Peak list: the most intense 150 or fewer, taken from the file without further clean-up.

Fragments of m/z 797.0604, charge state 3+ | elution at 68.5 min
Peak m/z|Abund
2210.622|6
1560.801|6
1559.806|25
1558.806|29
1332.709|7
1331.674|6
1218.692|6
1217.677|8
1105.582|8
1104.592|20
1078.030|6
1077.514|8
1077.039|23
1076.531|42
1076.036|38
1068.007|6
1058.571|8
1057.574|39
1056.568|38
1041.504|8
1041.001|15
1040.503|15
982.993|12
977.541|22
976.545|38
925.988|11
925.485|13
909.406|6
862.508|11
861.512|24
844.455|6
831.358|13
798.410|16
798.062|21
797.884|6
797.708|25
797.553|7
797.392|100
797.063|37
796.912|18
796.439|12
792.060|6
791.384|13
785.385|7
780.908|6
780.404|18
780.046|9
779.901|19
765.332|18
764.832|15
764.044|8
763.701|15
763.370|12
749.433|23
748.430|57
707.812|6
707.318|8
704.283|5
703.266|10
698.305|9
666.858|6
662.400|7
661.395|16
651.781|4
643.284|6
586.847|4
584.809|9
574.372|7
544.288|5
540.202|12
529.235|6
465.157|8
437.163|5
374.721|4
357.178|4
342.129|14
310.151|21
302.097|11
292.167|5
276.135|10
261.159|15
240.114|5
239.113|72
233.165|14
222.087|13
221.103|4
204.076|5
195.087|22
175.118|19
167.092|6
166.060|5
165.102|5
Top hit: THADDYKPEDLQDISSSIAKR (almost certain, 99%)
Modifications: none | Molecular formula: C101H161N29O38 | Mass error: +1.5 ppm | Intensity explained: 61% | Backbone bonds with an ion: 16 of 20 | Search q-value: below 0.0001 | Organism: Bacillus atrophaeus | Neutral mass: 2388.159 Da | Order not shown by the fragments: P8-E9, S17-K20
Fragment matches:
175.118	y1 +R
574.372	y5
661.395	y6 +S
748.430	y7 +S
374.721	y7²⁺
861.512	y8 +I
976.545	y9 +D
1104.592	y10 +Q
1217.677	y11 +L
1332.709	y12 +D
666.858	y12²⁺
1558.806	y14 +PE
779.901	y14²⁺
925.485	y16²⁺ +YK
982.993	y17²⁺ +D
1040.503	y18²⁺ +D
1076.036	y19²⁺ +A
763.370	y20³⁺ +H
239.113	b2 +TH
310.151	b3 +A
540.202	b5 +DD
703.266	b6 +Y
831.358	b7 +K
529.235	b9²⁺ +PE
643.284	b11²⁺ +DL
707.318	b12²⁺ +Q
764.832	b13²⁺ +D
544.288	y10-NH3²⁺
221.103	b2-H2O
698.305	b12-H2O²⁺
791.384	p-NH3³⁺
292.167	int. YK
302.097	int. ADD
342.129	int. PED
357.178	int. DLQ
465.157	int. ADDY
240.114	b2+i
662.400	y6+i
749.433	y7+i
763.701	y20³⁺+i
765.332	b13²⁺+i
780.404	y14²⁺+i
780.908	y14²⁺+2i
862.508	y8+i
925.988	y16²⁺+i
977.541	y9+i
1041.001	y18²⁺+i
1041.504	y18²⁺+2i
1076.531	y19²⁺+i
1077.039	y19²⁺+2i
1559.806	y14+i
1560.801	y14+2i

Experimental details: The sample comes from Bacillus atrophaeus ATCC 9372. The sample: strain: ATCC 9372; material: spores; extract: SDS-PAGE single band, trypsin digest. The peptides come from proteins digested with trypsin. Instrument of acquisition: Q Exactive HF.